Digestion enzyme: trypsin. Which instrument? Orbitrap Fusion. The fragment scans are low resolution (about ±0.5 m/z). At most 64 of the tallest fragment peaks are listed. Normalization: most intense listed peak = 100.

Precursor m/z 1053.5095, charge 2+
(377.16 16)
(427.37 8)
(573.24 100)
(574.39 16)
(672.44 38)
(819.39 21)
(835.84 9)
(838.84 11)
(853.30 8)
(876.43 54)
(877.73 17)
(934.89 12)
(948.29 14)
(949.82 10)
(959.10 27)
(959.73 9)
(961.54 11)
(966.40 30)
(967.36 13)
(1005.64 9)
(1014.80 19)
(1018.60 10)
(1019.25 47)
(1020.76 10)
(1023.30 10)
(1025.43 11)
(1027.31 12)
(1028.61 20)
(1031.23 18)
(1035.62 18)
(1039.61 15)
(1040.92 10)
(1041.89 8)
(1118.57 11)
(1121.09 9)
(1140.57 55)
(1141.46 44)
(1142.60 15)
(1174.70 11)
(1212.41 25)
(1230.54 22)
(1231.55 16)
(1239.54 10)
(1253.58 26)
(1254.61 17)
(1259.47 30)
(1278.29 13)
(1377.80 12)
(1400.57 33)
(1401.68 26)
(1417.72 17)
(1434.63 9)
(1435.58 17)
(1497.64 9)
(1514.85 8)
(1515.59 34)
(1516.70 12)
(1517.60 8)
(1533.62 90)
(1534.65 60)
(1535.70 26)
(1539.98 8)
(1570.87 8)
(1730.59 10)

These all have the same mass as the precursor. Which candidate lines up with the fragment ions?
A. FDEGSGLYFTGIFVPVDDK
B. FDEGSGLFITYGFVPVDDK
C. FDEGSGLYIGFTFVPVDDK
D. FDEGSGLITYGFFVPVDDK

B, which is FDEGSGLFITYGFVPVDDK.

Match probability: 0.99
Peak labels:
377.16	y3
573.24	y5
574.39	y5 iso1
672.44	y6
819.39	y7
853.30	b8
876.43	y8
966.40	b9
967.36	b9 iso1
1039.61	y9
1140.57	y10
1141.46	y10 iso1
1230.54	b11
1231.55	b11 iso1
1253.58	y11
1254.61	y11 iso1
1400.57	y12
1401.68	y12 iso1
1434.63	b13
1515.59	b14-H2O
1516.70	b14-H2O iso1
1533.62	b14
1534.65	b14 iso1
1570.87	y14